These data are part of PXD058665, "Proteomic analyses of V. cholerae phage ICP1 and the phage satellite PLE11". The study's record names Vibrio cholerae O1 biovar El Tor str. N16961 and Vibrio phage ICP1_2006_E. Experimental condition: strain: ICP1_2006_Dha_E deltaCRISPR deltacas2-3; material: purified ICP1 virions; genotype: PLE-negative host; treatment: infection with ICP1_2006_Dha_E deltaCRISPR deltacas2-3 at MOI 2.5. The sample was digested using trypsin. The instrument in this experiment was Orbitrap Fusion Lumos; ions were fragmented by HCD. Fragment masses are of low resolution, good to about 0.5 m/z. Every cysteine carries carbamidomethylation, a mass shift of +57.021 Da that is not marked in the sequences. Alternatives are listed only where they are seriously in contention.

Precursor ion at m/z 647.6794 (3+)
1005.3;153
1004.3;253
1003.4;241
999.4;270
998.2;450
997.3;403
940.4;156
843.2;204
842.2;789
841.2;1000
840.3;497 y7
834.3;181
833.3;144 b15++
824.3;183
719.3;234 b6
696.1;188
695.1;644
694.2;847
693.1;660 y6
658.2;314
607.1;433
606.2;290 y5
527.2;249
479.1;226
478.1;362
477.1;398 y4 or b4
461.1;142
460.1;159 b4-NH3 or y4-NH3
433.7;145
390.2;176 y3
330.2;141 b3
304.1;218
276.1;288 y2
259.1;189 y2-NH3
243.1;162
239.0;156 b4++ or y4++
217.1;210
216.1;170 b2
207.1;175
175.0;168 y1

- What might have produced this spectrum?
  1. SKNFLELLGVFSESNTR, very strong

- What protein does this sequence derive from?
  Putative major head protein (ORF122, F1D1E5, Vibrio phage), residues 22 to 38.

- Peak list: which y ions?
  y1, y2, y3, y5, y6 and y7.

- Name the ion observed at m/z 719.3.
  The peak at m/z 719.3 comes from b6, that is, the first 6 residues (SKNFLE), charge 1+.

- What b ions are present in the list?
  b2, b3, b6 and b15.